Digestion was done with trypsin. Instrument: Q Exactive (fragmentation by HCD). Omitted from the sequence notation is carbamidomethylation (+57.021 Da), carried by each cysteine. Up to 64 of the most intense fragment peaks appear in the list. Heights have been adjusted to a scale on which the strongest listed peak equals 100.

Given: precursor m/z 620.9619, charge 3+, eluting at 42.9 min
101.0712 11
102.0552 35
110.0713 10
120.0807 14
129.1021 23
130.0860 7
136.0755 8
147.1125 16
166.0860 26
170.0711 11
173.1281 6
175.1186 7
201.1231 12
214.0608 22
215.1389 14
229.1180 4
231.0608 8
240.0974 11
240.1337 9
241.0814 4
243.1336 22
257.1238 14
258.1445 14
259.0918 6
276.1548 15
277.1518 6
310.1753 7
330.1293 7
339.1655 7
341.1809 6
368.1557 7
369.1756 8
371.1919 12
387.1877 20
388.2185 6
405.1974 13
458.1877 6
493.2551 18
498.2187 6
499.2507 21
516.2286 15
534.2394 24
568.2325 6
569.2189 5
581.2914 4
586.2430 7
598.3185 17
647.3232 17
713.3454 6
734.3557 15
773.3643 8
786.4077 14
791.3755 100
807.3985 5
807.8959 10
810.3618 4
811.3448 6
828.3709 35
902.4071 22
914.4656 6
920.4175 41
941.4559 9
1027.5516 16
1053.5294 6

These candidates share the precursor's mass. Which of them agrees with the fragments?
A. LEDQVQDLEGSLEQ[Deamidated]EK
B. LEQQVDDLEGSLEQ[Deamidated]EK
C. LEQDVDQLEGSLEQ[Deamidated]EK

Candidate B.

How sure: near certain
Peak labels: 791.38 (y7), 920.42 (y8), 828.37 (b7), 102.06 (Imm-E), 534.24 (y4), 129.10 (y1-H2O), 243.13 (b2), 902.41 (y8-H2O), 499.25 (b4), 387.19 (y3-H2O), 598.32 (b5), 647.32 (y5), 147.11 (y1), 734.36 (y6), 516.23 (y4-H2O), 276.15 (y2), 257.12 (QQ internal), 258.14 (y2-H2O), 215.14 (a2), 405.20 (y3), 201.12 (SL internal), 371.19 (b3), 101.07 (Imm-Q), 941.46 (b8), 231.06 (DD internal), 773.36 (y7-H2O), 130.09 (y1-NH3), 330.13 (VDD internal), 458.19 (QVDD internal), 173.13 (SL-CO internal), 713.35 (b6), 811.34 (b7-NH3), 259.09 (EQ[Deamidated] internal), 810.36 (b7-H2O), 581.29 (b5-NH3), 229.12 (DL internal), 241.08 (EQ[Deamidated]-H2O internal)